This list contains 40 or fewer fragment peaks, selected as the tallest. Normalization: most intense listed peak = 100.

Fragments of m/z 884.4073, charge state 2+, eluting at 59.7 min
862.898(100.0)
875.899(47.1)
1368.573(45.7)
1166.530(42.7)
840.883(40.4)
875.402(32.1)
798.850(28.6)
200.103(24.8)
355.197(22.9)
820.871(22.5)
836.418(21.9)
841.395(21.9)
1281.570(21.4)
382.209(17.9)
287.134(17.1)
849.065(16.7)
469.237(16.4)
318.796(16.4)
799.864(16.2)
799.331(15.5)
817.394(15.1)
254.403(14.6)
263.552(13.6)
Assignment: QASISDGGSETAASEMVK
Assignment confidence: fairly high
Other candidates: none close
Elemental formula: C70H118N20O31S | Calculated mass: 1766.7993 Da | Error: +0.4 ppm | Source protein: Metalloregulation DNA-binding stress protein (BATR1942_14405, A0ABN3ZFH4) | Protein positions: 84-101 | Organism: Bacillus atrophaeus | Observed mass: 1766.800 Da | Residues whose order the peaks leave open: Q1-A2, G7-E10, T11-K18
Ion assignments: 200.103 b2, 287.134 b3, 382.209 b4-H2O, 469.237 b5-H2O, 836.418 y8, 875.402 parent-H2O 2+, 875.899 parent-NH3 2+, 1166.530 y12, 1281.570 y13, 1368.573 y14

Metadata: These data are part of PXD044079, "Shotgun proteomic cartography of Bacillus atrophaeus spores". Derived from Bacillus atrophaeus ATCC 9372. Sample details: strain: ATCC 9372; material: spores; extract: SDS-PAGE single band, trypsin digest. The peptides come from proteins digested with trypsin. Instrument for these spectra: Q Exactive HF.